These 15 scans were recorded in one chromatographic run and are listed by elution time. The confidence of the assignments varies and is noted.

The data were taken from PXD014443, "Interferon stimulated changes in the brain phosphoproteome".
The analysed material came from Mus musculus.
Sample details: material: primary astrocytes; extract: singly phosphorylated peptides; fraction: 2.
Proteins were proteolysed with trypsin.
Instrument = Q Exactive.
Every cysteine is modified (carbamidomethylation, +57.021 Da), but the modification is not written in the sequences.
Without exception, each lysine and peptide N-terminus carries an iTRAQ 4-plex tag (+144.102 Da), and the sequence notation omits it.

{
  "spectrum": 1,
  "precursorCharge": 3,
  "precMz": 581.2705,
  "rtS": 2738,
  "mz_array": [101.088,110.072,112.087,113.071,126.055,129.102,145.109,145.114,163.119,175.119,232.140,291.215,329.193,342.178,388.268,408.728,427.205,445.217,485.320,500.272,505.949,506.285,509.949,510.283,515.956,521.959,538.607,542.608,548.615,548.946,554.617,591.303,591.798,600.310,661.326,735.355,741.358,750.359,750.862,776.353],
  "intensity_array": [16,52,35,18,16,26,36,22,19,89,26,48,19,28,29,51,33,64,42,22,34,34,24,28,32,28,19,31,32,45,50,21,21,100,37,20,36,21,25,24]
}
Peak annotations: 175.119: y1 +R | 661.326: y7 | 776.353: y8 +D | 600.310: y12^2 | 232.140: b1 +S | 342.178: y3-17 | 591.303: y12-18^2 | 591.798: y12-17^2 | 445.217: b4-98 | 735.355: b15-98^2 | 548.615: parent-98^3 | 112.087: R-17 immonium | 145.109: tag ion | 548.946: parent-98^3 13C
Peptide: SGSS[Phospho]PGLRDGSGTPSR 70%; SGS[Phospho]SPGLRDGSGTPSR 15%
Taxon: Mus musculus

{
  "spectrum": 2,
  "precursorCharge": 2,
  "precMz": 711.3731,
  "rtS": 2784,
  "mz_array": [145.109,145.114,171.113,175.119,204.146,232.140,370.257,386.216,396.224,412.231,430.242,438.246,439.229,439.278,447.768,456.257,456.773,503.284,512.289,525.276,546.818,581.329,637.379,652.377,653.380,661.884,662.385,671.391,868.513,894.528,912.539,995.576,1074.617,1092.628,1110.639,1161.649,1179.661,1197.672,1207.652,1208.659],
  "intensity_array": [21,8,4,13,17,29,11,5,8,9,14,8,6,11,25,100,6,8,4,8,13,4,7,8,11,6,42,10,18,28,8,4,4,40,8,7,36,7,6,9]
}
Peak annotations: 175.119: y1 +R | 456.257: y4 +PPS | 232.140: b1 +S | 430.242: b3 +PT | 438.246: y4-18 | 439.229: y4-17 | 525.276: y5-98 | 894.528: y7-98 | 447.768: y7-98^2 | 995.576: y8-98 | 1092.628: y9-98 | 546.818: y9-98^2 | 412.231: b3-18 | 868.513: b6-98 | 204.146: a1 | 662.385: parent-98^2 | 370.257: PK internal | 145.109: tag ion
Peptide: SPTPKS[Phospho]PPSR 99%
Error: -0.2 ppm; Taxon: Mus musculus; Residues the ladder does not order: P2-T3, P4-S6, P7-S9

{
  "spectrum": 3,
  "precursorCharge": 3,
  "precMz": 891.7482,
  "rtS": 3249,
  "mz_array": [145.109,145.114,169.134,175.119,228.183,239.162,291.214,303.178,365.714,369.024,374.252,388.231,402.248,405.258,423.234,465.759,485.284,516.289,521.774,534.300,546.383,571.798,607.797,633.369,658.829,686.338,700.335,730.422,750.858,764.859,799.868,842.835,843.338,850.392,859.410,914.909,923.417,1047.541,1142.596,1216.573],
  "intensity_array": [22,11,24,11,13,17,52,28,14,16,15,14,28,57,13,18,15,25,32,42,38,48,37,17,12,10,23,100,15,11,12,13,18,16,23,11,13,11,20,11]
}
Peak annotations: 291.214: y1 +K | 405.258: y2 +N | 534.300: y3 +E | 633.369: y4 +V | 730.422: y5 +P | 365.714: y5^2 | 1047.541: y8 +STE | 303.178: b2 +GT | 402.248: b3 +V | 423.234: b7^2 | 388.231: y2-17 | 516.289: y3-18 | 485.284: b4-18 | 521.774: b9-98^2 | 607.797: b11-98^2 | 700.335: b13-98^2 | 764.859: b14-98^2 | 923.417: b17-98^2 | 374.252: a3 | 145.109: tag ion
Peptide: GTVTGERQS[Phospho]GDGQESTEPVENK 80%; GTVT[Phospho]GERQSGDGQESTEPVENK 20%
Taxon: Mus musculus

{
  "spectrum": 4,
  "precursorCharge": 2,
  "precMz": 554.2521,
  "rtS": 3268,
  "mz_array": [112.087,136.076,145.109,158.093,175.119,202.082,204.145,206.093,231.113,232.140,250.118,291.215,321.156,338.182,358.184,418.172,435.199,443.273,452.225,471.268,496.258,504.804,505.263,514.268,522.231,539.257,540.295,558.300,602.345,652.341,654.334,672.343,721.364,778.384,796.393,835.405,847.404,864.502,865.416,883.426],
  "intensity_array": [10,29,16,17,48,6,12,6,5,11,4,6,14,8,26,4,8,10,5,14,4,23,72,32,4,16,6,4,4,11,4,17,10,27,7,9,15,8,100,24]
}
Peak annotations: 175.119: y1 +R | 338.182: y2 +Y | 452.225: y3 +N | 539.257: y4 +S | 652.341: y5 +I | 232.140: b1 +S | 158.093: y1-17 | 321.156: y2-17 | 435.199: y3-17 | 522.231: y4-17 | 721.364: y6-98 | 778.384: y7-98 | 358.184: b3-98 | 471.268: b4-98 | 558.300: b5-98 | 672.343: b6-98 | 835.405: b7-98 | 204.145: a1 | 505.263: parent-98^2 | 202.082: SN internal | 112.087: R-17 immonium | 136.076: Y immonium | 145.109: tag ion
Peptide: SGS[Phospho]ISNYR 98%
Error: +1.5 ppm; Taxon: Mus musculus; Residues the ladder does not order: G2-S3

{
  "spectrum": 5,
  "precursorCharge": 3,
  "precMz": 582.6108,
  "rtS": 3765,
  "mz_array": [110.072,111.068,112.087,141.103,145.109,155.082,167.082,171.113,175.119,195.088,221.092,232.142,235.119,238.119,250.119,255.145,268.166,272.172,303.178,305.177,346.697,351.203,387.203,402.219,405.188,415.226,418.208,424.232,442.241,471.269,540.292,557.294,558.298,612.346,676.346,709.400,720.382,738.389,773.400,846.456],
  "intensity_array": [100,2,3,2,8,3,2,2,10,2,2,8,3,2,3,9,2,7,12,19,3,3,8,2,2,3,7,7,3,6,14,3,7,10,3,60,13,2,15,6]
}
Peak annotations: 175.119: y1 +R | 272.172: y2 +P | 676.346: y6 | 773.400: y7 +P | 387.203: y7^2 | 232.142: b1 +S | 303.178: b2 +A | 471.269: b4 +PA | 558.298: b5 +S | 255.145: y2-17 | 442.241: y4-64 | 612.346: y6-64 | 709.400: y7-64 | 846.456: y8-64 | 540.292: b5-18 | 738.389: b7-98 | 155.082: PG internal | 171.113: GL internal | 235.119: HP internal | 268.166: PGL internal | 110.072: H immonium | 112.087: R-17 immonium | 145.109: tag ion
Peptide: SAPASPT[Phospho]HPGLM[Oxidation]SPR 75%; SAPAS[Phospho]PTHPGLM[Oxidation]SPR 20%
Taxon: Mus musculus

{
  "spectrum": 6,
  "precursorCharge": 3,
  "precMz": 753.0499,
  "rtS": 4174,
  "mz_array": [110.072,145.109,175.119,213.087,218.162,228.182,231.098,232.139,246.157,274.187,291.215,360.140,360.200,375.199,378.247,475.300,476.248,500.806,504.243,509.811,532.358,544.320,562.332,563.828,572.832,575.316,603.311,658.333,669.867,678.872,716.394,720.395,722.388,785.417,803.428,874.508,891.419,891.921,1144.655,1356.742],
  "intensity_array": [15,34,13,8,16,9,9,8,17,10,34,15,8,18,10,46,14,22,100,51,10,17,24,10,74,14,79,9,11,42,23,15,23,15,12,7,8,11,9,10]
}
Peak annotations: 291.215: y1 +K | 378.247: y2 +S | 475.300: y3 +P | 562.332: y4 +S | 509.811: y7^2 +PSK | 246.157: b1 +T | 375.199: b2 +E | 504.243: b3 +E | 603.311: b4 +V | 716.394: b5 +L | 803.428: b6 +S | 891.921: b14^2 | 274.187: y1-17 | 544.320: y4-18 | 500.806: y7-18^2 | 1144.655: y9-98 | 572.832: y9-98^2 | 1356.742: y11-98 | 678.872: y11-98^2 | 722.388: y12-98^2 | 785.417: b6-18 | 218.162: a1 | 476.248: a3 | 575.316: a4 | 720.395: parent-98^3 | 213.087: PD internal | 145.109: tag ion
Peptide: TEEVLSPDGS[Phospho]PSKSPSK 90%; TEEVLSPDGSPS[Phospho]KSPSK 5%
Error: +1.2 ppm; Taxon: Mus musculus; Residues the ladder does not order: P7-S10, P11-K13

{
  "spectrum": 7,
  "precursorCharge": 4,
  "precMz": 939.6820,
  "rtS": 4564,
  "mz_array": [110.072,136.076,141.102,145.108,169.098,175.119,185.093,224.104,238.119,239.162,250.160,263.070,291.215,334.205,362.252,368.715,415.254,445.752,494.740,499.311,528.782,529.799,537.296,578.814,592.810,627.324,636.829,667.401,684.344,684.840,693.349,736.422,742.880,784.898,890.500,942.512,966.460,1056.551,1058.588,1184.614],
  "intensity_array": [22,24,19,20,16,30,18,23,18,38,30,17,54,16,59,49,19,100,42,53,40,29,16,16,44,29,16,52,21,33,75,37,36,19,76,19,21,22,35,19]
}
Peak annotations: 291.215: y1 +K | 362.252: y2 +A | 499.311: y3 +H | 250.160: y3^2 | 667.401: y5 +PA | 334.205: y5^2 | 494.740: y8^2 +PGS[Phospho] | 415.254: b2 +NR | 942.512: b7 | 1056.551: b8 +N | 528.782: b8^2 | 1184.614: b9 +Q | 592.810: b9^2 | 693.349: b11^2 +SN | 742.880: b12^2 +V | 736.422: y6-98 | 368.715: y6-98^2 | 890.500: y8-98 | 445.752: y8-98^2 | 1058.588: y10-98 | 529.799: y10-98^2 | 627.324: b10-18^2 | 684.344: b11-18^2 | 684.840: b11-17^2 | 784.898: b13-17^2 | 141.102: PA-28 internal | 169.098: PA internal | 185.093: SP internal | 263.070: DM[Oxidation] internal | 110.072: H immonium | 136.076: Y immonium | 145.108: tag ion
Peptide: NRPETSLNQSNVTTEDM[Oxidation]YTNGSPAPGS[Phospho]PAHAK 90%
Error: -4.0 ppm; Taxon: Mus musculus; Residues the ladder does not order: N1-R2, P3-L7, S10-N11, T13-A24, P25-S27, P28-A29

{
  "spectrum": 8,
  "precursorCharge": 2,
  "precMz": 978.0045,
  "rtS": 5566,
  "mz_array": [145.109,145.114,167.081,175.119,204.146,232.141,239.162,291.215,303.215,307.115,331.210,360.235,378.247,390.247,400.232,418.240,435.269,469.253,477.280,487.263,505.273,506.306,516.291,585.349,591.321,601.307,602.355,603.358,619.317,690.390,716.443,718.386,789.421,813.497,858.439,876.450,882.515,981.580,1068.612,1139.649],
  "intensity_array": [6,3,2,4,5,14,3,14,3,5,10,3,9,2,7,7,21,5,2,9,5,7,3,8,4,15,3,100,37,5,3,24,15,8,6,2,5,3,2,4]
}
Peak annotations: 291.215: y1 +K | 378.247: y2 +S | 435.269: y3 +G | 506.306: y4 +A | 603.358: y5 +P | 716.443: y6 +I | 813.497: y7 +P | 232.141: b1 +S | 331.210: b2 +V | 418.240: b3 +S | 505.273: b4 +S | 619.317: b5 +N | 718.386: b6 +V | 789.421: b7 +A | 876.450: b8 +S | 360.235: y2-18 | 585.349: y5-18 | 882.515: y8-98 | 981.580: y9-98 | 1068.612: y10-98 | 1139.649: y11-98 | 400.232: b3-18 | 487.263: b4-18 | 601.307: b5-18 | 858.439: b8-18 | 204.146: a1 | 303.215: a2 | 390.247: a3 | 477.280: a4 | 591.321: a5 | 690.390: a6 | 145.109: tag ion
Peptide: SVSSNVASVS[Phospho]PIPAGSK 99%
Error: -3.7 ppm; Taxon: Mus musculus; Residues the ladder does not order: V9-S10

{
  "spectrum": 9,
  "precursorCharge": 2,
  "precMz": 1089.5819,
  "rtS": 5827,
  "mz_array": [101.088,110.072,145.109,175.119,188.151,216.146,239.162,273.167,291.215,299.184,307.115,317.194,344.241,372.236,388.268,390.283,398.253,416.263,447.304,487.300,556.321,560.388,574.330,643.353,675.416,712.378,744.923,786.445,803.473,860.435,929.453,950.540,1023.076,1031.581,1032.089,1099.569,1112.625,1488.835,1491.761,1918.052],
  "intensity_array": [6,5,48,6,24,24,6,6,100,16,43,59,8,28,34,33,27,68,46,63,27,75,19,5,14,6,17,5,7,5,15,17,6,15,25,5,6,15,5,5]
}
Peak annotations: 291.215: y1 +K | 390.283: y2 +V | 447.304: y3 +G | 560.388: y4 +L | 675.416: y5 +D | 803.473: y6 +Q | 950.540: y7 +F | 216.146: b1 +A | 317.194: b2 +T | 416.263: b3 +V | 487.300: b4 +A | 574.330: b5 +S | 786.445: y6-17 | 299.184: b2-18 | 398.253: b3-18 | 556.321: b5-18 | 643.353: b6-98 | 188.151: a1 | 388.268: a3 | 145.109: tag ion
Peptide: ATVASS[Phospho]SQKFQDLGVK 65%; ATVASSS[Phospho]QKFQDLGVK 30%
Taxon: Mus musculus

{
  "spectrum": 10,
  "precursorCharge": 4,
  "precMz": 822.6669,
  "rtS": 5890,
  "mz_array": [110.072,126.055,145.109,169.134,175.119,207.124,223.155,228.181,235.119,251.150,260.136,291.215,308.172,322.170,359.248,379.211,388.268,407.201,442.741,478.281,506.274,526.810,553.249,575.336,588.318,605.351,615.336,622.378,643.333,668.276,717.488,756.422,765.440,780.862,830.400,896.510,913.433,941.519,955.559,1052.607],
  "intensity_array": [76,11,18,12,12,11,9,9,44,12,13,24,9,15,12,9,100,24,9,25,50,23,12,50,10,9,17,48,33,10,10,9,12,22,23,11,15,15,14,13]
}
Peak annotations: 291.215: y1 +K | 388.268: y2 +P | 260.136: b1 +D | 407.201: b2 +F | 506.274: b3 +V | 643.333: b4 +H | 322.170: b4^2 | 756.422: b5 +L | 442.741: b7^2 +GA | 941.519: y7-98 | 588.318: y9-98^2 | 896.510: y14-98^2 | 379.211: a2 | 478.281: a3 | 615.336: a4 | 207.124: PH-28 internal | 223.155: HL-28 internal | 235.119: PH internal | 251.150: HL internal | 308.172: HLG internal | 110.072: H immonium | 145.109: tag ion
Peptide: DFVHLGASPDTNGKSSLPHS[Phospho]QENLPK 85%
Error: +1.1 ppm; Taxon: Mus musculus; Residues the ladder does not order: G6-A7, S8-L24

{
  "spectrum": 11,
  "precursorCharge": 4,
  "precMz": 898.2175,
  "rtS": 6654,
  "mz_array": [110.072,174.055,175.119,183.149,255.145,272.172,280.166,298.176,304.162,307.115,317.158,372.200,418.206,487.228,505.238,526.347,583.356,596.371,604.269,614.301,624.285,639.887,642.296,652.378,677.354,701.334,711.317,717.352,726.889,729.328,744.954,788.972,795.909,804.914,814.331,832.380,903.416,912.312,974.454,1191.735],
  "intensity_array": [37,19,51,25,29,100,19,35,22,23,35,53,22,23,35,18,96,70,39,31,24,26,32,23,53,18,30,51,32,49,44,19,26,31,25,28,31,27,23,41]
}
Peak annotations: 175.119: y1 +R | 272.172: y2 +P | 583.356: y5 +PTI | 317.158: b2 +GD | 418.206: b3 +T | 505.238: b4 +S | 642.296: b5 +H | 729.328: b6 +S | 677.354: b11^2 | 726.889: b12^2 +V | 255.145: y2-17 | 652.378: y6-98 | 1191.735: y10-98 | 596.371: y10-98^2 | 639.887: y11-98^2 | 744.954: y13-98^2 | 487.228: b4-18 | 624.285: b5-18 | 711.317: b6-18 | 804.914: b14-98^2 | 614.301: a5 | 701.334: a6 | 280.166: PLS-18 internal | 298.176: PLS internal | 526.347: PGKV internal | 110.072: H immonium
Peptide: GDTSHSPTPGKVSS[Phospho]PLSPLSPGIKS[Phospho]PTIPR 75%; GDTSHSPTPGKVS[Phospho]SPLSPLSPGIKS[Phospho]PTIPR 10%; GDTSHSPTPGKVSSPLS[Phospho]PLSPGIKS[Phospho]PTIPR 10%
Taxon: Mus musculus

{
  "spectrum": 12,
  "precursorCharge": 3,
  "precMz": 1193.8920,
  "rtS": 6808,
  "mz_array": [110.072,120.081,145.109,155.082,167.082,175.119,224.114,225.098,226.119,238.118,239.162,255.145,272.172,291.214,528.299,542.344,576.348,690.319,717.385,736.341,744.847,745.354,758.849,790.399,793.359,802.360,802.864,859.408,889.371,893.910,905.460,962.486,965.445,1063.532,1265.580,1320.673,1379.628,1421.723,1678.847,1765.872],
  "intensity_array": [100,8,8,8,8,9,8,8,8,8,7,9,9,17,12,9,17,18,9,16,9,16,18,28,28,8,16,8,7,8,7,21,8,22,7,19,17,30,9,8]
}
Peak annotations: 175.119: y1 +R | 272.172: y2 +P | 717.385: y7 | 905.460: y9 +ST | 962.486: y10 +G | 1063.532: y11 +T | 1320.673: y14 +GSL | 1421.723: y15 +T | 1678.847: y18 +GSL | 1765.872: y19 +S | 255.145: y2-17 | 528.299: b4-98 | 790.399: b6-98 | 1265.580: b11-98 | 1379.628: b12-98 | 690.319: b12-98^2 | 758.849: b13-98^2 | 802.360: b14-98^2 | 225.098: HS internal | 110.072: H immonium | 120.081: F immonium | 145.109: tag ion
Peptide: ARSS[Phospho]FDSSTAENHSLSGSLTGSLTGSTLSSASPR 50%; ARS[Phospho]SFDSSTAENHSLSGSLTGSLTGSTLSSASPR 30%

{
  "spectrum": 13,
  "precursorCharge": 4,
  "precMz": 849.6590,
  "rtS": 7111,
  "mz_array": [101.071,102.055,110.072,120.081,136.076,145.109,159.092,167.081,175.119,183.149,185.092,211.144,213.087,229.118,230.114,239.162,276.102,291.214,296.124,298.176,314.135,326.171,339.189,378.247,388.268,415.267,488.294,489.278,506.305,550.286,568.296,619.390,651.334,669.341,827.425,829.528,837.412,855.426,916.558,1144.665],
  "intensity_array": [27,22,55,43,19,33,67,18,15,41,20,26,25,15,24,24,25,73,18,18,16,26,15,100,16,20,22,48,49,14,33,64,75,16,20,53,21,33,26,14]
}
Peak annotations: 291.214: y1 +K | 378.247: y2 +S | 506.305: y3 +Q | 619.390: y4 +L | 829.528: y6 +PL | 415.267: y6^2 | 916.558: y7 +S | 1144.665: y9 +VE | 339.189: b2 +GH | 568.296: b4 +TQ | 669.341: b5 +T | 855.426: b6 +W | 488.294: y3-18 | 489.278: y3-17 | 550.286: b4-18 | 651.334: b5-18 | 326.171: b5-18^2 | 837.412: b6-18 | 827.425: a6 | 167.081: SP-18 internal | 183.149: PL-28 internal | 185.092: SP internal | 211.144: PL internal | 213.087: PD internal | 229.118: EV internal | 230.114: TQ internal | 276.102: M[Oxidation]Q internal | 296.124: PDT-18 internal | 298.176: SPL internal | 314.135: PDT internal | 101.071: Q immonium | 102.055: E immonium | 110.072: H immonium | 159.092: W immonium | 145.109: tag ion
Peptide: GHTQTWPDTSS[Phospho]PEVM[Oxidation]QTQVESPLLQSK 60%; GHTQTWPDTS[Phospho]SPEVM[Oxidation]QTQVESPLLQSK 15%; GHTQTWPDT[Phospho]SSPEVM[Oxidation]QTQVESPLLQSK 10%
Taxon: Mus musculus

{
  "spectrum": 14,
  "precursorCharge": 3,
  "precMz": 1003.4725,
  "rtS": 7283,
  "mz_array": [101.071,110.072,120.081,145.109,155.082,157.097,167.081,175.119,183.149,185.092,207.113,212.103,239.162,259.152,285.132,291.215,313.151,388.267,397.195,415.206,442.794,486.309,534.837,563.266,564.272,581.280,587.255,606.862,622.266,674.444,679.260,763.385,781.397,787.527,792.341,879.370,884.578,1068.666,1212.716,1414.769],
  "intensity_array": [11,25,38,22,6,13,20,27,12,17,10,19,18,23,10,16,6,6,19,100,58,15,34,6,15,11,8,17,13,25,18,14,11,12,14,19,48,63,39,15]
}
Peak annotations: 175.119: y1 +R | 674.444: y5 | 787.527: y6 +L | 884.578: y7 +P | 442.794: y7^2 | 486.309: y8^2 +S | 1068.666: y9 +P | 534.837: y9^2 | 1212.716: y11 +GS | 606.862: y11^2 | 1414.769: y13 +SD | 259.152: b1 +N | 415.206: b3-98 | 679.260: b5-98 | 792.341: b6-98 | 879.370: b7-98 | 157.097: SP-28 internal | 167.081: SP-18 internal | 185.092: SP internal | 212.103: PN internal | 313.151: PNT internal | 120.081: F immonium | 145.109: tag ion
Peptide: NSS[Phospho]PS[Phospho]ISPNTSFASDGSPSPLGGIKR 75%; NS[Phospho]SPS[Phospho]ISPNTSFASDGSPSPLGGIKR 15%; NSS[Phospho]PSIS[Phospho]PNTSFASDGSPSPLGGIKR 5%
Taxon: Mus musculus

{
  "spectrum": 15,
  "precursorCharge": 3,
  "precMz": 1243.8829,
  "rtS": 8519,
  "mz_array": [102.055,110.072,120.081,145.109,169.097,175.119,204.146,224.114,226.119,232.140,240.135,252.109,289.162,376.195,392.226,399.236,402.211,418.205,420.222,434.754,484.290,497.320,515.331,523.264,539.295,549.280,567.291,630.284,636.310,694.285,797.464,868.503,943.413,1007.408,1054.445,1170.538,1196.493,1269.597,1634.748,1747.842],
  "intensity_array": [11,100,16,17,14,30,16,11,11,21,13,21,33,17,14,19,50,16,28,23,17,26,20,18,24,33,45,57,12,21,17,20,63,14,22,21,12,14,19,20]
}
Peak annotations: 175.119: y1 +R | 289.162: y2 +N | 418.205: y3 +E | 694.285: y5 +M[Oxidation]E | 1007.408: y8 +PTD | 232.140: b1 +S | 420.222: b3 +ST | 567.291: b4 +F | 630.284: y5-64 | 943.413: y8-64 | 1170.538: y10-64 | 1634.748: y15-64 | 1747.842: y16-64 | 402.211: b3-18 | 549.280: b4-18 | 636.310: b5-98 | 204.146: a1 | 392.226: a3 | 539.295: a4 | 224.114: NH-28 internal | 226.119: QP internal | 252.109: NH internal | 102.055: E immonium | 110.072: H immonium | 120.081: F immonium | 145.109: tag ion
Peptide: SSTFS[Phospho]SFDNDIENHLIGGHNVVQPTDM[Oxidation]EENR 55%; SSTFSS[Phospho]FDNDIENHLIGGHNVVQPTDM[Oxidation]EENR 35%
Taxon: Mus musculus